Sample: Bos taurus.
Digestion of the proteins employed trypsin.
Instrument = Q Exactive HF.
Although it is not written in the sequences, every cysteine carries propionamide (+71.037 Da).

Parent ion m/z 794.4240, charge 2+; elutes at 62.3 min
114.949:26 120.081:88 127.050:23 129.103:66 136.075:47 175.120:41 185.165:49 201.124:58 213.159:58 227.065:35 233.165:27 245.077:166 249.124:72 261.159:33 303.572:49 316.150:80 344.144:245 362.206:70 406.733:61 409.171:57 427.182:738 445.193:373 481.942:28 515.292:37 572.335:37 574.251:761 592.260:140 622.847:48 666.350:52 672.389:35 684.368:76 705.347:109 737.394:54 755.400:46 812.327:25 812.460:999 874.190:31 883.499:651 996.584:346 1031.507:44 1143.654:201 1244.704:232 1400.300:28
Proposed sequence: [+27.9949]-SEVTFLAPVTRPDK (0.90)
Molecular formula: C71H114N18O23; Calculated monoisotopic mass: 1586.8304 Da; Share of listed intensity explained: 89%; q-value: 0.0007
Marked peaks:
y7 812.460
b5-H2O 574.251
b4-H2O 427.182
y8 883.499
b4 445.193
y9 996.584
b3 344.144
y11 1244.704
y10 1143.654
b2 245.077
b5 592.260
b6 705.347
imm(F) 120.081
a3 316.150
internal TF 249.124
internal TFL 362.206
y1-H2O 129.103
y7^2 406.733
internal VT 201.124
y11^2 622.847
y4 515.292
y10^2 572.335
y12^2 672.389
b2-H2O 227.065
internal FL 261.159
internal FL-CO 233.165